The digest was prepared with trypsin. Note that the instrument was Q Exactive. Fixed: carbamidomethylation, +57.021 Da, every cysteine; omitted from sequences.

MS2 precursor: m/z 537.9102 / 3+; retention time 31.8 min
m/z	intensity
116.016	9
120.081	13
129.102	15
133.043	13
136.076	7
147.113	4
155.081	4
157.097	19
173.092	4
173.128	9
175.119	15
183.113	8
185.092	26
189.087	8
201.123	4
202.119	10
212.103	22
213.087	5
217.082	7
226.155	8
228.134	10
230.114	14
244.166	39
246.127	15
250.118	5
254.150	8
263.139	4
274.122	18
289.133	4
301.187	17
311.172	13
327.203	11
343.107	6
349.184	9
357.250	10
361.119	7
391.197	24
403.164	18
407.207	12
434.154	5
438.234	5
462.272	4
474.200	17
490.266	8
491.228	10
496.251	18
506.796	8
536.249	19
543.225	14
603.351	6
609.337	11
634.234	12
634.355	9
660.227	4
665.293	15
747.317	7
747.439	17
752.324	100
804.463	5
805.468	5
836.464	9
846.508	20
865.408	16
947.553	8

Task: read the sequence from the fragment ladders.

The precursor's neutral mass is 1610.709 Da, given m/z 537.9102 and charge 3+.

Start at 19.018 (water plus a proton) and follow the y series from the C-terminus:
y1 175.119: +156.101 = R
y3 407.207: +232.088 = a gap that fits M + T (order open)
y4 536.249: +129.042 = E
y5 665.293: +129.044 = E
y6 752.324: +87.031 = S
y7 865.408: +113.084 = L/I
Delta (MH+ - last y): 746.31 = residues not identified by this step

b series, N-terminal residue first, counted from a proton (1.007):
b2 274.122: +273.115 = a gap that fits C(+57.02) + L/I, or S + W (order open)
b3 403.164: +129.042 = E
b4 474.200: +71.036 = A
b5 634.234: +160.034 = C(+57.02)
b6 747.317: +113.083 = L/I

The steps fix {273.115}EACLLSEE{232.088}R, where a mass stands for residues that they leave open. Mass does not tell L from I, so L stands for either.

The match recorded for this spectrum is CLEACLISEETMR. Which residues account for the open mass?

The gap of 273.115 is C[Carbamidomethyl]L, calculated 273.115.
The gap of 232.088 is TM, calculated 232.088.
The peptide's calculated mass is 1610.710 Da.

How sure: secure
Peak annotations: 175.119 = y1, 407.207 = y3, 536.249 = y4, 665.293 = y5, 752.324 = y6, 865.408 = y7, 274.122 = b2, 403.164 = b3, 474.200 = b4, 634.234 = b5, 747.317 = b6, 289.133 = y2-17, 133.043 = a1, 246.127 = a2, 343.107 = int EAC-18, 361.119 = int EAC